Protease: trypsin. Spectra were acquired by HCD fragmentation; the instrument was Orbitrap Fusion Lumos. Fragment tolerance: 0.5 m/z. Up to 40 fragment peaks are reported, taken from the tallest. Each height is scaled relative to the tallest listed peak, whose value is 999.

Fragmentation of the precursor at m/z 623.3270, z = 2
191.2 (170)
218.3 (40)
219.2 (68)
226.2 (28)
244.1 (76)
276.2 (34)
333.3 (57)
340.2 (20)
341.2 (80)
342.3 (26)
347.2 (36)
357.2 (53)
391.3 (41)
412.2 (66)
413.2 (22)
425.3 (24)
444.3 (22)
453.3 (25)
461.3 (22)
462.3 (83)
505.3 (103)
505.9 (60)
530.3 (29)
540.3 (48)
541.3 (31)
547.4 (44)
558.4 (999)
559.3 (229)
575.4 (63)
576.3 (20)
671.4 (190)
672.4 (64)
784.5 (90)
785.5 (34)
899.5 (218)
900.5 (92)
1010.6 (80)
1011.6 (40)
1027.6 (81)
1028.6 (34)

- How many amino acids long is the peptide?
  Residues: 11.

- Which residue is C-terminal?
  K, lysine.

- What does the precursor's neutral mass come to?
  Neutral mass: 1244.639 Da; formula: (m/z − 1.00728) × 2.

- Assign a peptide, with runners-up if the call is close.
  AFQDLIPQDAK [99%]

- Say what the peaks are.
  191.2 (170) a2
218.3 (40) y2
219.2 (68) b2
226.2 (28) unassigned
244.1 (76) unassigned
276.2 (34) unassigned
333.3 (57) y3
340.2 (20) unassigned
341.2 (80) unassigned
342.3 (26) unassigned
347.2 (36) b3
357.2 (53) unassigned
391.3 (41) unassigned
412.2 (66) unassigned
413.2 (22) unassigned
425.3 (24) unassigned
444.3 (22) unassigned
453.3 (25) unassigned
461.3 (22) y4
462.3 (83) b4
505.3 (103) y9-18(2+)
505.9 (60) unassigned
530.3 (29) unassigned
540.3 (48) y5-18
541.3 (31) unassigned
547.4 (44) a5
558.4 (999) y5
559.3 (229) y5 isotope
575.4 (63) b5
576.3 (20) b5 isotope
671.4 (190) y6
672.4 (64) y6 isotope
784.5 (90) y7
785.5 (34) b7
899.5 (218) y8
900.5 (92) y8 isotope
1010.6 (80) b9-18 or y9-17
1011.6 (40) unassigned
1027.6 (81) y9
1028.6 (34) b9